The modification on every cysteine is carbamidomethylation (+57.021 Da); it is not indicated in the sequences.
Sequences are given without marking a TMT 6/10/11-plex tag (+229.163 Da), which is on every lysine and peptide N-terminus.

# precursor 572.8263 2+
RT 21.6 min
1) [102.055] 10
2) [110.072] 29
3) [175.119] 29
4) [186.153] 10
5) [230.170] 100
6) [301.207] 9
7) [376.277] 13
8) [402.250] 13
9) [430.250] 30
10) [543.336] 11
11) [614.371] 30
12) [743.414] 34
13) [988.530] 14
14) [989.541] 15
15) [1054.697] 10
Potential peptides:
#1 AEIAELNR, probability 99%
PTMs: only the fixed ones | Formula: C46[13C]4H86N13[15N]O16 | Calculated mass: 1143.6451 Da | Precursor mass error: -6.1 ppm | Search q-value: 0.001 | Source protein: Keratin 4 (krt4, F1QK60) | Residues: 328-335 | Organism: Danio rerio | Observed mass: 1143.638 Da | Residues whose order the peaks leave open: L6-N7
Fragment ions:
102.06,immonium E
175.12,y1+
230.17,whole tag
301.21,b1+
402.25,y3+
430.25,b2+
543.34,b3+
614.37,b4+
743.41,b5+

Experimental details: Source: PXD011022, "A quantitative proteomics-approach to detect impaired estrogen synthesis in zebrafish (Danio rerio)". The sample was prepared from Danio rerio. Enzymatic digestion was performed using trypsin. Run on Q Exactive.